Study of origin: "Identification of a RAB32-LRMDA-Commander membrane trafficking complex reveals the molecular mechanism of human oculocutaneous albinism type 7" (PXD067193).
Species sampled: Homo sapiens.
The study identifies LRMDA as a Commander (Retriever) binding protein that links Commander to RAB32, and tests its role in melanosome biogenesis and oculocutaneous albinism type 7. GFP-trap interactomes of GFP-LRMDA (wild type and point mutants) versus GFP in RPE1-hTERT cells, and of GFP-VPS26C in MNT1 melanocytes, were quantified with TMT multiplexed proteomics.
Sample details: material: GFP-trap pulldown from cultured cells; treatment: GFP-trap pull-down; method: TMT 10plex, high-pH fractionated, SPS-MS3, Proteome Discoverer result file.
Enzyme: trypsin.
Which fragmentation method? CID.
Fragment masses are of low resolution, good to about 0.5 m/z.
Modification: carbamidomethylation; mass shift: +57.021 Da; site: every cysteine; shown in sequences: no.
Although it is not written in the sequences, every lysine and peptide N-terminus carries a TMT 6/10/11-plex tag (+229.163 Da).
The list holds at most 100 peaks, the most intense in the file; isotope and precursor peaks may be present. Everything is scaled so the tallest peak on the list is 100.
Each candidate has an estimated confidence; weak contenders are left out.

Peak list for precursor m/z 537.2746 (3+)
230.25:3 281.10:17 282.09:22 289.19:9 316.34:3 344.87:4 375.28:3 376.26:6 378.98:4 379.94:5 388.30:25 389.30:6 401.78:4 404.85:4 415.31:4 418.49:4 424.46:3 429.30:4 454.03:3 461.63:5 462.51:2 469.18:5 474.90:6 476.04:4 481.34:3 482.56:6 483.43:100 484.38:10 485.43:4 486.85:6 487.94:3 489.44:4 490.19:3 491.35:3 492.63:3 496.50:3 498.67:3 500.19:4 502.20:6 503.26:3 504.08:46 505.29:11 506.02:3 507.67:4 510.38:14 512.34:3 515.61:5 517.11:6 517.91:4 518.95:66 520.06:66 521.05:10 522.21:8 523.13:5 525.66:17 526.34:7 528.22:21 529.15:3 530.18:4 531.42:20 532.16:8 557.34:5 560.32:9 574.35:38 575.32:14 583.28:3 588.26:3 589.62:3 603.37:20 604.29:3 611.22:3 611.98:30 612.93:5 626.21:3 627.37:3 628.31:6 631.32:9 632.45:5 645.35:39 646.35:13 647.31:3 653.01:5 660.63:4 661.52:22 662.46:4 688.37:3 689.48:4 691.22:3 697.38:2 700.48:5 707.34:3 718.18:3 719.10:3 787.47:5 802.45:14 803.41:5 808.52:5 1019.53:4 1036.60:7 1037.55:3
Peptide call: GMAAAGNYAWVNR (confidence 99%)
Mass error: -0.9 ppm | Explained intensity: 47% | Backbone bonds with an ion: 8 of 12 | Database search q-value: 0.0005 | Protein: RNA-splicing ligase RtcB homolog (RTCB, Q9Y3I0) | Residues: 309-321 | Protein's organism: Homo sapiens | Observed mass: 1608.802 Da | Order taken from the database: G1-A4, N12-R13
What each peak is: y2 289.19; y3 388.30; y4 574.35; y5 645.35; y6 808.52; y9 2+ 525.66; b4 560.32; b5 631.32; b6 688.37; b7 802.45; b8 2+ 483.43; b9 1036.60; b9 2+ 518.95; b10 2+ 611.98; b11 2+ 661.52; prec-H2O 3+ 531.42; y3 13C 389.30; y4 13C 575.32; y5 13C 646.35; b7 13C 803.41; b9 13C 1037.55